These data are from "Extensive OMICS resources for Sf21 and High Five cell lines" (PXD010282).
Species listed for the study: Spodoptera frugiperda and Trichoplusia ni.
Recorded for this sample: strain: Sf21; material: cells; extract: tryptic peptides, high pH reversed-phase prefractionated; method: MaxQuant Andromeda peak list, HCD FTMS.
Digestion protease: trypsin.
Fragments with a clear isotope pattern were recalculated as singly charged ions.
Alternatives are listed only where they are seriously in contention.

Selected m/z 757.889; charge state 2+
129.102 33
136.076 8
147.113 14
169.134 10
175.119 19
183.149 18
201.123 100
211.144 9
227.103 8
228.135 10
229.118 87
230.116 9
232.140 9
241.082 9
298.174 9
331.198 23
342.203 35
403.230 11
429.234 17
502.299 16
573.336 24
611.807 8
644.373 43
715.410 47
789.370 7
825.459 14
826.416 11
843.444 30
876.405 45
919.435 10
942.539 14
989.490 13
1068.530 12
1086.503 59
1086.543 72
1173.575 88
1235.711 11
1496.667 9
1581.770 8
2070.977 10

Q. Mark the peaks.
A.
y1: 147.113
y3: 331.198
y7: 789.370
y8: 876.405
y9: 989.490
y10: 1086.543
y11: 1173.575
b2: 229.118
b3: 342.203
b4: 429.234
y1-H2O: 129.102
y10-H2O: 1068.530
a2: 201.123
int(PI-CO): 183.149
int(PI): 211.144
int(ISP): 298.174

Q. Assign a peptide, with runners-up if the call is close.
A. DIISPISNENTPSK, probability 99%

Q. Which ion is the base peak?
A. The signal at m/z 201.123 corresponds to a2, namely the first 2 residues (DI), charge 1+, minus CO.

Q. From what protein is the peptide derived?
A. SFRICE_017943 (SFRICE_017943, A0A2H1VYR3, Spodoptera frugiperda), residues 618 to 631 (not unique: other genes encoding it, 1).